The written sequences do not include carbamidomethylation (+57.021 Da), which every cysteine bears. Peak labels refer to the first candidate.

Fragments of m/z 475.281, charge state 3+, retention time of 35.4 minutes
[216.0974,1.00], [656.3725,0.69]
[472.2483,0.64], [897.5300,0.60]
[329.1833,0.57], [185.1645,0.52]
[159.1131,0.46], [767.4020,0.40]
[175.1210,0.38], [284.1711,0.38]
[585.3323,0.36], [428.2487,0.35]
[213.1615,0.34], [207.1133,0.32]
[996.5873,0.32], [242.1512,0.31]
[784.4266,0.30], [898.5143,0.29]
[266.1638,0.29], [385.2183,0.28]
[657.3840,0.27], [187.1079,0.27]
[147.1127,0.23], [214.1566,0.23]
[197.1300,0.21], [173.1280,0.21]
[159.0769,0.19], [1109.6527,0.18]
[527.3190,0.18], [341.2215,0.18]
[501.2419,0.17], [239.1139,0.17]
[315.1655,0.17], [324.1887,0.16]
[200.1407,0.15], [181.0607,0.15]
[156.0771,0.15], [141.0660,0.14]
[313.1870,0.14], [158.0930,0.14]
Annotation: [(147.1127, "y1"), (284.1711, "y2"), (385.2183, "y3"), (472.2483, "y4"), (585.3323, "y5"), (656.3725, "y6"), (784.4266, "y7"), (897.5300, "y8"), (996.5873, "y9"), (1109.6527, "y10"), (187.1079, "b2"), (315.1655, "b3"), (428.2487, "b4"), (527.3190, "b5"), (767.4020, "y7-NH3"), (159.1131, "a2"), (185.1645, "internal LV-CO"), (213.1615, "internal LV"), (214.1566, "internal QL-CO"), (216.0974, "internal SQ"), (239.1139, "internal TH"), (242.1512, "internal QL"), (313.1870, "internal LQA"), (329.1833, "internal SQL")]
Sequences that fit:
#1 VSQLVLQAISTHK: firm, 99%
Share of listed intensity explained: 73% | From protein: Testis-specific H1 histone (H1-7, Q75WM6) | Protein positions: 60-72 | Organism: Homo sapiens | Neutral mass: 1422.821 Da

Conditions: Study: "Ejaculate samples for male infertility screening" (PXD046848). Species of origin: Homo sapiens. The sample: material: seminal plasma; clinical group: healthy normozoospermic fertile. Protein digestion was performed with trypsin. MS/MS acquired on Q Exactive HF.